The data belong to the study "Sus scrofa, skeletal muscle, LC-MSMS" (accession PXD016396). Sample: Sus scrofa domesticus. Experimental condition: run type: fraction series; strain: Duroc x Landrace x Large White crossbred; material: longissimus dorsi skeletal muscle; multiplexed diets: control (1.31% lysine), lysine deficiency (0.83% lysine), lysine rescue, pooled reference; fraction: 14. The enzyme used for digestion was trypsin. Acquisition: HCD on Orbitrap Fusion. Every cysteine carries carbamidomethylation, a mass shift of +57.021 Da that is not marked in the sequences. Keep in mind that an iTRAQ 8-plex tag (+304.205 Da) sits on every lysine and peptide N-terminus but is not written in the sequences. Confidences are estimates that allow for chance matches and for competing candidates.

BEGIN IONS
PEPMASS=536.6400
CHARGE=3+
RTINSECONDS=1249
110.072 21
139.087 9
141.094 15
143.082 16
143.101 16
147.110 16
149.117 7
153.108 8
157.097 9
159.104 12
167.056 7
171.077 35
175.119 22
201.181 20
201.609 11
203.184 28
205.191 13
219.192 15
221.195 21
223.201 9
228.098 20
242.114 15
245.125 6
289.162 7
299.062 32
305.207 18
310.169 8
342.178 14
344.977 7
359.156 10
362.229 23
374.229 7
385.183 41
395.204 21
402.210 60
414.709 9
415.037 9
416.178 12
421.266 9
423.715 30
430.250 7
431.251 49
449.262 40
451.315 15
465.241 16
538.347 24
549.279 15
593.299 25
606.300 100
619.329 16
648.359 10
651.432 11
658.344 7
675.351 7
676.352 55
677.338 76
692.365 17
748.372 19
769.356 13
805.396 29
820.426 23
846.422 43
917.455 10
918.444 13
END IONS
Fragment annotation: y1 = 451.315; y2 = 538.347; y3 = 651.432; b1 = 465.241; b2 = 593.299; b3 = 692.365; b4 = 820.426; H immonium = 110.072
Top hit: CQVQHLSK
Estimated probability: 0.90
Modified residues: only the fixed ones
Formula: C55[13C]14H118N20[15N]2O19S
Theoretical neutral mass: 1606.9075 Da
Mass error: -5.8 ppm
Backbone bonds with an ion: 7 of 7
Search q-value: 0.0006
Neutral mass: 1606.898 Da
Order not fixed by the main ion series: none